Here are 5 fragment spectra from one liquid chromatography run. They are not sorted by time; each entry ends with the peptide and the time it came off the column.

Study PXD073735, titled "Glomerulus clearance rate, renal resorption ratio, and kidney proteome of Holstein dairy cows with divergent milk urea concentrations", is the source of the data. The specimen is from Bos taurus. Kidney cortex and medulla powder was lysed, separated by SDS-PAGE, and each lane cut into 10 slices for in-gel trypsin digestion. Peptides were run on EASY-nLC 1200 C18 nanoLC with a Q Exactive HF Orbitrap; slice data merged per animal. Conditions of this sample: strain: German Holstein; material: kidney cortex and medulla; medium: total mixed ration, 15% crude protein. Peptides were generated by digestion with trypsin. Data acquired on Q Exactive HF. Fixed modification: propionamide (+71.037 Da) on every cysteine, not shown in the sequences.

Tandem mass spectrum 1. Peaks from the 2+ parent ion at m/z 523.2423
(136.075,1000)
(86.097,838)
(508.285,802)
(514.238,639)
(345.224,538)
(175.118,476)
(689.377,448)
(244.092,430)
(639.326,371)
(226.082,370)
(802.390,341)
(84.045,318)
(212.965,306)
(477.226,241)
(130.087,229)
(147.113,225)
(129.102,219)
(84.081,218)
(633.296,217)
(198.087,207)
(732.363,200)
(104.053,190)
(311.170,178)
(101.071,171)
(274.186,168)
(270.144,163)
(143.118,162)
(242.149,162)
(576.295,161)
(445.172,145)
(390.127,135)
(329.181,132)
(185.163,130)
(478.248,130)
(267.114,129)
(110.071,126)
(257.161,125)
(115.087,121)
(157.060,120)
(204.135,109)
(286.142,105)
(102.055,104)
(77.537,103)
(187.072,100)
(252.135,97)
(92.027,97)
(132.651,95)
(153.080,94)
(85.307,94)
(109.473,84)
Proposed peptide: QDYMYAVR
Probability: 99%
Annotated peaks: 84.045 imm Q-NH3, 101.071 a1, 104.053 imm M, 136.075 imm Y, 175.118 y1, 226.082 b2-H2O, 244.092 b2, 257.161 y2-NH3, 274.186 y2, 345.224 y3, 390.127 b3-NH3, 508.285 y4, 514.238 precursor-H2O^2, 639.326 y5, 802.390 y6
Recorded at 39.0 min

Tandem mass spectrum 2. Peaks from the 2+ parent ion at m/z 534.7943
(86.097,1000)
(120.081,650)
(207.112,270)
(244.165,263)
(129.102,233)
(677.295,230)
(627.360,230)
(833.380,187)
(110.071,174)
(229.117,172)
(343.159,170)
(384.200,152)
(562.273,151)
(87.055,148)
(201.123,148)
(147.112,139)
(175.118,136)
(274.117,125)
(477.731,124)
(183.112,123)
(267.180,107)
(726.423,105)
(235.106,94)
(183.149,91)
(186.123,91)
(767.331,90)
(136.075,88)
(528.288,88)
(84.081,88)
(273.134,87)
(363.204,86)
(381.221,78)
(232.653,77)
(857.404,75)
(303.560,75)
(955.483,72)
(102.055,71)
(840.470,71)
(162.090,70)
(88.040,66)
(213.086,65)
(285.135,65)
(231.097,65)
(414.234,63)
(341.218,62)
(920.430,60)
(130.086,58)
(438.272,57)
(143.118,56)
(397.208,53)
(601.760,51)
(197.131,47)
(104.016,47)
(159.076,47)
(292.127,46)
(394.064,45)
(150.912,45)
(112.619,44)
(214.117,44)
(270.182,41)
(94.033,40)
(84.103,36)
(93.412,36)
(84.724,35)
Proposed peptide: LDNVVFHPK
Probability: 99%
Annotated peaks: 84.081 imm K-NH3, 86.097 imm L/I, 87.055 imm N, 88.040 imm D, 110.071 imm H, 120.081 imm F, 129.102 y1-H2O, 130.086 y1-NH3, 147.112 y1, 186.123 internal NV-CO, 201.123 a2, 214.117 internal NV, 229.117 b2, 244.165 y2, 285.135 internal FH, 343.159 b3, 381.221 y3, 384.200 internal VFH, 528.288 y4, 627.360 y5, 726.423 y6, 840.470 y7, 955.483 y8
Recorded at 37.9 min

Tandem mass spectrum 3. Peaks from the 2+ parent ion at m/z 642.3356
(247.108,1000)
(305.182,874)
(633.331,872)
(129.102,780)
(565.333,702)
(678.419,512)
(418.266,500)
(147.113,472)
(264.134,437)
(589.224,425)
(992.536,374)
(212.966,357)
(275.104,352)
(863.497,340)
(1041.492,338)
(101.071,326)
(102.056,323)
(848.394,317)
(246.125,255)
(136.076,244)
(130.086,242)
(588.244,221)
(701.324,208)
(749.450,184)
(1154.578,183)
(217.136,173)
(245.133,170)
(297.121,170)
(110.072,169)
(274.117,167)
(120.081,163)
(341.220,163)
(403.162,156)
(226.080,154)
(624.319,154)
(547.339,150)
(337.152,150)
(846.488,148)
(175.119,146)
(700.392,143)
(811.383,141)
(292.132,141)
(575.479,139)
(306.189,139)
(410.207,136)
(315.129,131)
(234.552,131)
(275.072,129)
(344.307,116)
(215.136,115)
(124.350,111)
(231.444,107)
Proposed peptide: QYENAIFIGTK
Probability: 99%
Annotated peaks: 101.071 a1, 102.056 imm E, 120.081 imm F, 129.102 y1-H2O, 130.086 y1-NH3, 136.076 imm Y, 147.113 y1, 264.134 a2, 274.117 b2-H2O, 275.104 b2-NH3, 292.132 b2, 297.121 internal ENA-H2O, 305.182 y3, 315.129 internal ENA, 403.162 b3-H2O, 418.266 y4, 565.333 y5, 588.244 b5-H2O, 589.224 b5-NH3, 633.331 precursor-H2O^2, 678.419 y6, 701.324 b6-H2O, 749.450 y7, 848.394 b7-H2O, 863.497 y8, 992.536 y9
Recorded at 52.8 min

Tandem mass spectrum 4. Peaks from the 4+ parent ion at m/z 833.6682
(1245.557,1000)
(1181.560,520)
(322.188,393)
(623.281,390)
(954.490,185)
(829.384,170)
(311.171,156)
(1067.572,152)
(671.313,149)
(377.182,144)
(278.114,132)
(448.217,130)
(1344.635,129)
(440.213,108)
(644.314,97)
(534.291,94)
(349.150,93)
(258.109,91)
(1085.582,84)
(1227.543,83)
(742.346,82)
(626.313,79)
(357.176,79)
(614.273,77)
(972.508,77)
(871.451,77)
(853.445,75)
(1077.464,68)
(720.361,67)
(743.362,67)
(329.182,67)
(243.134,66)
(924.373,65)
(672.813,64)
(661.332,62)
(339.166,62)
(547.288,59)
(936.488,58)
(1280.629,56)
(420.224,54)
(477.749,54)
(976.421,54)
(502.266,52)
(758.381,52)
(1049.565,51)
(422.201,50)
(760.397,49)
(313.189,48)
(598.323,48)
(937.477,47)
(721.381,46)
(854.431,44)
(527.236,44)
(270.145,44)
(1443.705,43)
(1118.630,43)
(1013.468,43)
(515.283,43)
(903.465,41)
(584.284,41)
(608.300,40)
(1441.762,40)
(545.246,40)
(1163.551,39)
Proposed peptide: EGAVTSVNLTILEGGVAYNVVPATM(+15.99)SASFDFR
Probability: 99%
Annotated peaks: 243.134 internal LE, 258.109 b3, 270.145 internal PAT, 278.114 internal YN, 313.189 internal NVV, 322.188 y2, 329.182 a4, 339.166 b4-H2O, 349.150 internal AYN, 357.176 b4, 377.182 internal YNV, 440.213 b5-H2O, 448.217 internal VAYN, 584.284 y4, 614.273 y11-H2O^2, 623.281 y11^2, 626.313 b7-H2O, 671.313 y5, 672.813 y12^2, 742.346 y6, 829.384 y7, 853.445 b9-H2O, 854.431 b9-NH3, 871.451 b9, 954.490 b10-H2O, 972.508 b10, 976.421 y8, 1013.468 y9-CH4SO, 1067.572 b11-H2O, 1077.464 y9, 1085.582 b11, 1181.560 y11-CH4SO, 1227.543 y11-H2O, 1245.557 y11, 1280.629 y12-CH4SO, 1344.635 y12, 1441.762 b15, 1443.705 y13
Recorded at 83.0 min

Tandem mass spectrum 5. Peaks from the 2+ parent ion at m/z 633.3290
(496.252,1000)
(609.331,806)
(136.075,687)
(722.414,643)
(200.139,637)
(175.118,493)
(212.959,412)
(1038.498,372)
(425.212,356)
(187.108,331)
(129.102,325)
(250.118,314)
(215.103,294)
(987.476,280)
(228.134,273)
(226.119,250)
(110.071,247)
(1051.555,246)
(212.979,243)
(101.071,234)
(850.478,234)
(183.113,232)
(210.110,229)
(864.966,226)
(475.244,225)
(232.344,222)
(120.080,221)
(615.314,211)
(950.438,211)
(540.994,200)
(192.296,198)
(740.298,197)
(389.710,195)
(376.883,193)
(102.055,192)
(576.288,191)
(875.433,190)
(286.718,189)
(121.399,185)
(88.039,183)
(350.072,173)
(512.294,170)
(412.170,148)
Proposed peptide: VDNSQLIASYR
Probability: 99%
Annotated peaks: 88.039 imm D, 101.071 imm Q, 136.075 imm Y, 175.118 y1, 187.108 a2, 215.103 b2, 425.212 y3, 496.252 y4, 609.331 y5, 722.414 y6, 850.478 y7, 1051.555 y9
Recorded at 43.7 min